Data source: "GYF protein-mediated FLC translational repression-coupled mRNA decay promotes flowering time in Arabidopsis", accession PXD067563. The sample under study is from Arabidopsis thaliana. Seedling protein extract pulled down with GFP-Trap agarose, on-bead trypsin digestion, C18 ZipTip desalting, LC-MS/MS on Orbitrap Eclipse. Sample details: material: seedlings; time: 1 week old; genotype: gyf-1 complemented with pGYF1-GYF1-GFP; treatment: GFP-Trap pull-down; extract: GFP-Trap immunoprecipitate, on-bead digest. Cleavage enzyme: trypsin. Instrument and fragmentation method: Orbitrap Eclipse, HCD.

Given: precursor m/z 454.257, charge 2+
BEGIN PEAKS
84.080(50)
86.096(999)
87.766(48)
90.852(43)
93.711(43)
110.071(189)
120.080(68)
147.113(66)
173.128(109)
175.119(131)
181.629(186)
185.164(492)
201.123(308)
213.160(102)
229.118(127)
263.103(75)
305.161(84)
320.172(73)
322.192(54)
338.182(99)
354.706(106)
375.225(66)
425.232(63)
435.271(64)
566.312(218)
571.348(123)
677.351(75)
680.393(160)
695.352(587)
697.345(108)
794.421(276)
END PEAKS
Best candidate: IVEMLFR
Confidence: 0.99
Runners-up: n/a
Mods: none; Chemical formula: C42H70N10O10S; Calculated monoisotopic mass: 906.4997 Da; Neutral mass: 906.499 Da; Stretches of unproven order: none
Peak labels:
imm L/I 86.096
y5 695.352
a2 185.164
int(VE-CO) 201.123
y6 794.421
y4 566.312
y1 175.119
int(VE) 229.118
b2 213.160
y2-NH3 305.161
y5-H2O 677.351
imm F 120.080
y3 435.271
y2 322.192